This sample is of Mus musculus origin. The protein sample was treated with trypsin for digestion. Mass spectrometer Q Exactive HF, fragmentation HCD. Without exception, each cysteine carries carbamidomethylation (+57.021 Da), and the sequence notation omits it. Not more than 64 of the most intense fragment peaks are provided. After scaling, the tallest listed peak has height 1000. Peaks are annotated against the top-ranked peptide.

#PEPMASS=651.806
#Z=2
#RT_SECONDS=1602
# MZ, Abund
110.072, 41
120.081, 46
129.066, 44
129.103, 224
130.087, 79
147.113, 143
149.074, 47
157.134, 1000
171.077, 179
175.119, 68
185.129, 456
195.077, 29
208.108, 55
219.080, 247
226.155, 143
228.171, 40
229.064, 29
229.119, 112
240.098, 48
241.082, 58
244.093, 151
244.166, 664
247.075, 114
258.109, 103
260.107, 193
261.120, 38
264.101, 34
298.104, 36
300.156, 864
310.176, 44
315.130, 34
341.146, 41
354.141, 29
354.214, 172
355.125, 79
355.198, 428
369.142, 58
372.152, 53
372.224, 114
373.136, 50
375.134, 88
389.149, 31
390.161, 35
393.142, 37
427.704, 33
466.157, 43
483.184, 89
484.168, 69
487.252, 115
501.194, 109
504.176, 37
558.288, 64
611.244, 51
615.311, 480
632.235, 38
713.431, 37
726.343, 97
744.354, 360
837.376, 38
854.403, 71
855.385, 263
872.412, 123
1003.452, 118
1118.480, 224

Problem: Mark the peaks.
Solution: 147.113 -> y1 | 244.166 -> y2 | 372.224 -> y3 | 487.252 -> y4 | 558.288 -> y5 | 615.311 -> y6 | 744.354 -> y7 | 872.412 -> y8 | 1003.452 -> y9 | 1118.480 -> y10 | 185.129 -> b2 | 300.156 -> b3 | 129.103 -> y1-H2O | 130.087 -> y1-NH3 | 226.155 -> y2-H2O | 354.214 -> y3-H2O | 355.198 -> y3-NH3 | 726.343 -> y7-H2O | 854.403 -> y8-H2O | 855.385 -> y8-NH3 | 427.704 -> y8-H2O^2 | 157.134 -> a2 | 129.066 -> internal-GA | 219.080 -> internal-DM-CO | 229.119 -> internal-LD | 240.098 -> internal-QE-H2O | 244.093 -> internal-DQ | 247.075 -> internal-DM | 258.109 -> internal-QE | 260.107 -> internal-MQ | 315.130 -> internal-QEG | 341.146 -> internal-DQP | 372.152 -> internal-GADQ | 373.136 -> internal-EGAD | 375.134 -> internal-DMQ | 389.149 -> internal-MQE | 504.176 -> internal-DMQE

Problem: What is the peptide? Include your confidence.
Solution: ALDMQEGADQPK
Estimated confidence: 99%

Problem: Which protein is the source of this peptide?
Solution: 6-phosphofructo-2-kinase/fructose-2,6-bisphosphatase 2 (Pfkfb2, P70265), residues 500 to 511.

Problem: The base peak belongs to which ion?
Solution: mz=157.134; ion=a2; description=the first 2 residues (AL), charge 1+, minus CO